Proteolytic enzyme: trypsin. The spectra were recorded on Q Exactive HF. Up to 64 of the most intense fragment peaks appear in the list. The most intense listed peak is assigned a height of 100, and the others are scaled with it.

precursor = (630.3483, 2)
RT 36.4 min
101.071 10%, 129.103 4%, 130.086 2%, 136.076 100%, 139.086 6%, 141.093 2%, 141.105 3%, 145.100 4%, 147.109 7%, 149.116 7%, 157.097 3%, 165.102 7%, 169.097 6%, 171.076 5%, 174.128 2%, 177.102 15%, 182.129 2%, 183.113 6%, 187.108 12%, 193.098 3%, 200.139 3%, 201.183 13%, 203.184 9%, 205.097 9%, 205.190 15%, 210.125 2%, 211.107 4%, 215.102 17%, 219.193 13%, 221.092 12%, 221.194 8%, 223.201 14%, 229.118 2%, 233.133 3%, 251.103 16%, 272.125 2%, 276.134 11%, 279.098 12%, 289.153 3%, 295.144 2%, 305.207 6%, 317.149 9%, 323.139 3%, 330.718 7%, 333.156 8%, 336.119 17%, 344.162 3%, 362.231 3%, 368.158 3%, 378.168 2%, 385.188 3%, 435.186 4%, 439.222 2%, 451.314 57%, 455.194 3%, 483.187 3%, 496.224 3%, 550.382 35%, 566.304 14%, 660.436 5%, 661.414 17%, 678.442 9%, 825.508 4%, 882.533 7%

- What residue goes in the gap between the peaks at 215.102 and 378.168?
  The spacing comes out at 163.066. That corresponds to tyrosine (Y), residue mass 163.063.

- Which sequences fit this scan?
  VDYGFQVK[+304.2054] - 0.99

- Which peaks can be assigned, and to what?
  immonium Q 101.071 | immonium Y 136.076 | internal GF-CO 177.102 | a2 187.108 | internal YG-CO 193.098 | internal GF 205.097 | b2 215.102 | internal YG 221.092 | internal DY-CO 251.103 | internal FQ 276.134 | internal DY 279.098 | internal GFQ 333.156 | internal DYG 336.119 | internal YGF 368.158 | b3 378.168 | b4 435.186 | y1 451.314 | internal DYGF 483.187 | y2 550.382 | y3-NH3 661.414 | y3 678.442 | y4 825.508 | y5 882.533

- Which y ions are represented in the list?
  y1, y2, y3, y4 and y5.

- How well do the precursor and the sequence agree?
  Since the calculated m/z is 630.3505, the error works out to -3.5 ppm.

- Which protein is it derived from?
  Uncharacterized protein (LOC102189753, A0A452FKE5), residues 1603 to 1610.

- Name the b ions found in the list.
  b2, b3 and b4.